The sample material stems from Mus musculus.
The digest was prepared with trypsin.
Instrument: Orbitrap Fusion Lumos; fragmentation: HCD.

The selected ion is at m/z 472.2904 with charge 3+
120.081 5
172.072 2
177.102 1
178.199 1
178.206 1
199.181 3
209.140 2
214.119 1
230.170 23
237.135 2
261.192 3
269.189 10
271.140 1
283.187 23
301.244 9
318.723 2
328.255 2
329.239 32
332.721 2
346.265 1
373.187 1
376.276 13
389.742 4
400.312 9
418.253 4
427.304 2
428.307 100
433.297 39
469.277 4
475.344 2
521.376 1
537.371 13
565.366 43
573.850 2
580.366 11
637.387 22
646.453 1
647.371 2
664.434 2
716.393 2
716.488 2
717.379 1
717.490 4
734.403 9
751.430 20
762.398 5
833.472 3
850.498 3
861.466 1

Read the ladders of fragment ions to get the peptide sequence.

The precursor is at m/z 472.2904, its charge is 3+, and its neutral mass is 1413.849 Da.

With water plus a proton (19.018) as the starting point, the y ladder from the C-terminus reads:
y1 376.276: +357.258 = K(+229.16)
y2 433.297: +57.021 = G
y3 580.366: +147.069 = F
y4 637.387: +57.021 = G
y5 751.430: +114.043 = N
y6 850.498: +99.068 = V
Gap between the last y ion and the whole peptide (MH+): 564.36 = a gap (residues unknown)

In the b series, reading runs from the N-terminus and begins at a proton (1.007):
b1 329.239: +328.232 = V with the terminal +229.16
b2 428.307: +99.068 = V
b3 565.366: +137.059 = H
b4 664.434: +99.068 = V

The sequence assigned to this spectrum is (+229.16)-VVHVNGFGK(+229.16), and its computed mass is 1413.850 Da.

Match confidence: 0.99
Peak annotations:
428.307: b2
565.366: b3
433.297: y2
329.239: b1
283.187: b3^2
230.170: intact tag
637.387: y4
751.430: y5
537.371: a3
376.276: y1
580.366: y3
734.403: y5-NH3
301.244: a1
400.312: a2
120.081: imm(F)
418.253: b6^2
389.742: b5^2
833.472: y6-NH3
850.498: y6
664.434: b4
332.721: b4^2
209.140: int. VH-CO
237.135: int. VH
172.072: int. NG
214.119: int. VN
271.140: int. VNG